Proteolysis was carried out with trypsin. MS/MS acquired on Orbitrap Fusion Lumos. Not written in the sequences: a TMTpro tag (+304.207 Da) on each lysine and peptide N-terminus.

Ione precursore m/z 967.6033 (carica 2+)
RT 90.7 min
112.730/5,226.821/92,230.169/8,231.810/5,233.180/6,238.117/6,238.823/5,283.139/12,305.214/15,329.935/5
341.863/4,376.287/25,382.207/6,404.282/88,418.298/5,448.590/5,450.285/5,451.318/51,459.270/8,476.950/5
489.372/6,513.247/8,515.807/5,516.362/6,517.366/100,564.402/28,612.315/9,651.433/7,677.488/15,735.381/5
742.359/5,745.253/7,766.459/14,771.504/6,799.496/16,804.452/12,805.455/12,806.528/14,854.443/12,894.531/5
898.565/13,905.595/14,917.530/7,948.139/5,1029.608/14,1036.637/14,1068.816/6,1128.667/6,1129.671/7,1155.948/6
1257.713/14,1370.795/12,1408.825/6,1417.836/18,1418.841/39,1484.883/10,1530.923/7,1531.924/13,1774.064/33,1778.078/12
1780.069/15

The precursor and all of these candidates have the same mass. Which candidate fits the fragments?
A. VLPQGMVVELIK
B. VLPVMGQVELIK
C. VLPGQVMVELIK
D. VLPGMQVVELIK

The peptide is VLPGQVMVELIK (C).

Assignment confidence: 0.99
Identified fragments:
451.318,y(1)
564.402,y(2)
677.488,y(3)
806.528,y(4)
905.595,y(5)
1036.637,y(6)
1417.836,y(10)
1530.923,y(11)
404.282,b(1)
517.366,b(2)
799.496,b(5)
898.565,b(6)
1029.608,b(7)
1128.667,b(8)
1257.713,b(9)
1370.795,b(10)
376.287,a(1)
489.372,a(2)
771.504,a(5)
283.139,internal-PGQ
382.207,internal-PGQV
513.247,internal-PGQVM
612.315,internal-PGQVMV
305.214,cleaved tag
1129.671,b(8) M+1